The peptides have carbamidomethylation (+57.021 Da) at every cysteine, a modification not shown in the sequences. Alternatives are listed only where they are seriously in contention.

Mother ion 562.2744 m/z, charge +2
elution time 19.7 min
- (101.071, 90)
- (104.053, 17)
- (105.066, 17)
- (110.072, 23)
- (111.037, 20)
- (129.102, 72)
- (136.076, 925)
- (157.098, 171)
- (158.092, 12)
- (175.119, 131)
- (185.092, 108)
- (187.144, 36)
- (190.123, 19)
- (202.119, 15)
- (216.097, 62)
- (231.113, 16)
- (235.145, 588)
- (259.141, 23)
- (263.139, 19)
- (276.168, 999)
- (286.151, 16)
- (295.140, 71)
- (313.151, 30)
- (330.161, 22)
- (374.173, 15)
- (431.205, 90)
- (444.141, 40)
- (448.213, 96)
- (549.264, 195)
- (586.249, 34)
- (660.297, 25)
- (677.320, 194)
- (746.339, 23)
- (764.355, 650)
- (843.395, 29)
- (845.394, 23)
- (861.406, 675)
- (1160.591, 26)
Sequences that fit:
1. YVPSQTGDTR: very strong
Mods: none
Molecular formula: C47H74N14O18
Calculated mass: 1122.5306 Da
Precursor mass error: +3.3 ppm
Explained intensity: 94%
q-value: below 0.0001
From protein: DEAD/DEAH box helicase (HMPREF9195_00207, A0AA87NS39)
Location: 534-543
Neutral mass: 1122.534 Da
Interpreted peaks: y1 at 175.12 | y2 at 276.17 | y4 at 448.21 | y5 at 549.26 | y6 at 677.32 | y7 at 764.36 | y8 at 861.41 | y8^2 at 431.21 | b2 at 263.14 | y1-17 at 158.09 | y2-17 at 259.14 | y3-17 at 374.17 | y6-17 at 660.30 | y6-18^2 at 330.16 | y7-18 at 746.34 | y8-18 at 843.40 | a2 at 235.15 | int. PS-28 at 157.10 | int. PS at 185.09 | int. SQ at 216.10 | int. PSQ-18 at 295.14 | int. PSQ at 313.15 | int. PSQTGD at 586.25 | imm Q at 101.07 | imm Y at 136.08

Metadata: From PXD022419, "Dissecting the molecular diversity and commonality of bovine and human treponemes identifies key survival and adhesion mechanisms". The digestion used trypsin. Instrument = Q Exactive.